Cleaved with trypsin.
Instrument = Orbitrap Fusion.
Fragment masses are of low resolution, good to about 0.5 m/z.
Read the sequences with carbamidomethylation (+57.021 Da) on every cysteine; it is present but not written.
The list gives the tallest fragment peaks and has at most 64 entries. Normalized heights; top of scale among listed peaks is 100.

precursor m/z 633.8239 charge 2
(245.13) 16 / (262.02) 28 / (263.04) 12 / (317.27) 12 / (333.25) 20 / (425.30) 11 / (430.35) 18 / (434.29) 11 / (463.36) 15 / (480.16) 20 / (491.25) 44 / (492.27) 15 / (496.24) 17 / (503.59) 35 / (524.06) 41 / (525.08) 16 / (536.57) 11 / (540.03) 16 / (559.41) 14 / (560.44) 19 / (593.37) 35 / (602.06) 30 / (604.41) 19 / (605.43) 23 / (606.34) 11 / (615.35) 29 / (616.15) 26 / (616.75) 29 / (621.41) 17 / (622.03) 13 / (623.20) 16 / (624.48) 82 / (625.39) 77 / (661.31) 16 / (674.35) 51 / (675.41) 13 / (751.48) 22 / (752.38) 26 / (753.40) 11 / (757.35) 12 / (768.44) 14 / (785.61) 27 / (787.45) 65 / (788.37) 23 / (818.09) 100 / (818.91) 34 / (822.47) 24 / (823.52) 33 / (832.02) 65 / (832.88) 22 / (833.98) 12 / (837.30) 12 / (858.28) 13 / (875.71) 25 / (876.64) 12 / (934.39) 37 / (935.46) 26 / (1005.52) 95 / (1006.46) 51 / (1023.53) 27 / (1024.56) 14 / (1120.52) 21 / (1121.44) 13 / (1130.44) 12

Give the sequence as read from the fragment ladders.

The precursor ion at m/z 633.8239 carries charge 2+, so its neutral mass is 1265.633 Da.

Beginning at water plus a proton (19.018), read the y ions from the C-terminus:
y ion 317.27: +298.25 = a stretch of undetermined residues
y ion 430.35: +113.08 = L/I
y ion 559.41: +129.06 = E
y ion 674.35: +114.94 = D
y ion 787.45: +113.10 = L/I
y ion 934.39: +146.94 = possibly F, or M(+15.99)
y ion 1005.52: +71.13 = A
Difference between MH+ and the last y ion: 261.12 = a gap that may be C(+57.02) + T, or F + N, or M(+15.99) + N (this step gives no order)

b ions, from the N-terminus, starting at a proton (1.007):
b2 262.02: +261.01 = a gap that may be C(+57.02) + T, or F + N, or M(+15.99) + N (this step gives no order)
b3 333.25: +71.23 = A
b4 480.16: +146.91 = possibly F, or M(+15.99)
b5 593.37: +113.21 = L/I
b7 837.30: +243.93 = a gap that may be D + E, or F + P, or L/I + M, or M(+15.99) + P (this step gives no order)
b ion 1120.52: +283.22 = a gap that may be P + W (this step gives no order)
Remainder from the last b ion to MH+ minus water: 128.11 = K/Q

b 1120.52 plus y 317.27 differs from the neutral mass plus two protons by 170.14 = a gap that may be A + V, or G + L/I (this step gives no order)

Together the steps give [261.01 Da]A[146.91 Da]LDEL[170.14 Da](K/Q), with each open stretch written as its mass. Any L could be I.

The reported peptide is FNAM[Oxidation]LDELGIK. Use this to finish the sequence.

The gap of 261.01 is FN, calculated 261.111.
The gap of 146.91 is M[Oxidation], calculated 147.035.
The gap of 170.14 is GI, calculated 170.106.
Its calculated mass is 1265.633 Da, and the precursor gives 1265.633.

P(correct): 99%
Explained peaks:
- y3, 317.27
- y4, 430.35
- y5, 559.41
- y6, 674.35
- y7, 787.45
- y8, 934.39
- y9, 1005.52
- y9^2, 503.59
- y10^2, 560.44
- b2, 262.02
- b3, 333.25
- b4, 480.16
- b5, 593.37
- b7, 837.30
- b10, 1120.52
- b2-17, 245.13
- prec-18^2, 624.48
- y6 isotope, 675.41
- y7 isotope, 788.37
- y8 isotope, 935.46
- y9 isotope, 1006.46
- b10 isotope, 1121.44